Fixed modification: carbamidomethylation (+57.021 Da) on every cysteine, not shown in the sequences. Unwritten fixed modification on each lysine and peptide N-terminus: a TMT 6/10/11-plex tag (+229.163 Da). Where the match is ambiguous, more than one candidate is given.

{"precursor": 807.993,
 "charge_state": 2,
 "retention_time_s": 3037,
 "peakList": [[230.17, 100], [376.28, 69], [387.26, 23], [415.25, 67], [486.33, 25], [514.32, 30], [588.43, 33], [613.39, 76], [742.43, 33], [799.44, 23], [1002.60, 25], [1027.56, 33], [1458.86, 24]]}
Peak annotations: y1 +K 376.28, y3 +VI 588.43, y7 1002.60, b2 +GQ 415.25, b3 +V 514.32, b4 +V 613.39, b5 +E 742.43, b8 +GLD 1027.56, a2 387.26, a3 486.33, intact tag 230.17
Proposed peptide: GQVVEGLDVIK, 99%
Modifications: only the fixed ones
Calculated mass: 1613.9758 Da
Share of listed intensity explained: 92%
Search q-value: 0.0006
Source protein: Peptidyl-prolyl cis-trans isomerase (ppiaa, A0A8M1PHT1)
Organism: Danio rerio
Neutral mass: 1613.971 Da
Order taken from the database: G1-Q2, G6-D8, V9-I10

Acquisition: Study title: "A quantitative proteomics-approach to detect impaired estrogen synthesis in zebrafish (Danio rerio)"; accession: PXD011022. The origin of the sample is Danio rerio. Recorded for this sample: material: liver; time: 21 days exposure. Peptides were produced with trypsin as the protease. The mass spectrometer used for acquisition was Q Exactive.